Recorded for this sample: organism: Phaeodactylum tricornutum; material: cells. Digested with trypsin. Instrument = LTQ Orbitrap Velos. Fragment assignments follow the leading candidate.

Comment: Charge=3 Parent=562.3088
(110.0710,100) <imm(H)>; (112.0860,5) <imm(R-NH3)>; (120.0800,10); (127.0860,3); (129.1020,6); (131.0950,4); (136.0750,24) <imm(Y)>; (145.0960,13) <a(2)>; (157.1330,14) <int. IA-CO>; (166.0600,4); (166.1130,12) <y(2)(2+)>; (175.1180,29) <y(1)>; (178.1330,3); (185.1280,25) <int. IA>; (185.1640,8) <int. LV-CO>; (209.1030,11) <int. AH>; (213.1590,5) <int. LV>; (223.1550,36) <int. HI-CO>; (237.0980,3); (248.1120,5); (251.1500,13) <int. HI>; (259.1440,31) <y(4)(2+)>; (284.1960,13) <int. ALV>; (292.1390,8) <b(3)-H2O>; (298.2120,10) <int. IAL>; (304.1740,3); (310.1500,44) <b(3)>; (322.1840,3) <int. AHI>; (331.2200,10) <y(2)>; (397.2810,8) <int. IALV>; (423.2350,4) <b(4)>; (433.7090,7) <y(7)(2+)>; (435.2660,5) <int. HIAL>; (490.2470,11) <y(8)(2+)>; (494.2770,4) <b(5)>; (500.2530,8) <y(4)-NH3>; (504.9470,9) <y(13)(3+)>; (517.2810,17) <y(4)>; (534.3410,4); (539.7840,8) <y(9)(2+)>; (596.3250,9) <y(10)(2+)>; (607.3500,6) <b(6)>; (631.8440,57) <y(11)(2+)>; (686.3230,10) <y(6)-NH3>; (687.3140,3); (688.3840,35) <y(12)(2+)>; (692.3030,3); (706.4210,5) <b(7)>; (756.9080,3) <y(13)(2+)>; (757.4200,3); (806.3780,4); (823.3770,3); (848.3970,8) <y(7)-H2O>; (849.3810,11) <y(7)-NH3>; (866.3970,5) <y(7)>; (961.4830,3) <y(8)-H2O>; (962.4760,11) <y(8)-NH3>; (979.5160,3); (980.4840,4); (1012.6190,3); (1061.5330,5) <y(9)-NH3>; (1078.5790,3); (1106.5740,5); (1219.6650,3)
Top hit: TAHIALVLYADGERR
Conf.: 99%
PTMs: none | Elemental formula: C74H121N23O22 | Backbone bonds with an ion: 10 of 14 | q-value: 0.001 | Neutral mass: 1683.905 Da